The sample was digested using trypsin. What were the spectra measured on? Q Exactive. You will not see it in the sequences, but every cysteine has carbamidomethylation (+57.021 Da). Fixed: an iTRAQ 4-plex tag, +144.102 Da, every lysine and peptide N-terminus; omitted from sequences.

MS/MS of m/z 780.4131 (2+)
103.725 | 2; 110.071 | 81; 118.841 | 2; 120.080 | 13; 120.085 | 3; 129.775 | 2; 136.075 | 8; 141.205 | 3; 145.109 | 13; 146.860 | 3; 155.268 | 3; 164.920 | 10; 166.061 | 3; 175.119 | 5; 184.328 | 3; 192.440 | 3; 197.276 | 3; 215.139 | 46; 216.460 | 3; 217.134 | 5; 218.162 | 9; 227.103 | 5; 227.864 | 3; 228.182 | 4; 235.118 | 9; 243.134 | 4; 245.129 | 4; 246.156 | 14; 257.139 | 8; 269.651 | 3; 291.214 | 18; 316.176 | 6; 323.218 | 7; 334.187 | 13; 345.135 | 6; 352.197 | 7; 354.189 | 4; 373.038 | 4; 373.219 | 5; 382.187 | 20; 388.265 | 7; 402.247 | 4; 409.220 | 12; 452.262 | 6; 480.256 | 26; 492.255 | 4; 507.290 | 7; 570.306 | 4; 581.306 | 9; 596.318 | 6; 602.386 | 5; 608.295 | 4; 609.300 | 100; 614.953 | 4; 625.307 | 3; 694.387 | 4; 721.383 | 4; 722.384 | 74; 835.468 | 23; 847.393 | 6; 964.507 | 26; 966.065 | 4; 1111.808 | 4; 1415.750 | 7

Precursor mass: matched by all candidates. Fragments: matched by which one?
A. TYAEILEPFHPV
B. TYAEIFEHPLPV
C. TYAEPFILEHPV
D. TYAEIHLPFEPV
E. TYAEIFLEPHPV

A
For the b and y ions, the match counts are 10 for A, 6 for B, 6 for C, 6 for D and 7 for E.

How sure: near certain, 99%
Ion assignments:
215.139	y2
352.197	y3
596.318	y5
246.156	b1
409.220	b2
480.256	b3
609.300	b4
722.384	b5
835.468	b6
964.507	b7
334.187	y3-H2O
218.162	a1
452.262	a3
581.306	a4
694.387	a5
217.134	internal-PF-CO
227.103	internal-EP
235.118	internal-HP
243.134	internal-EI
245.129	internal-PF
382.187	internal-PFH
110.071	imm H
120.080	imm F
136.075	imm Y
145.109	intact tag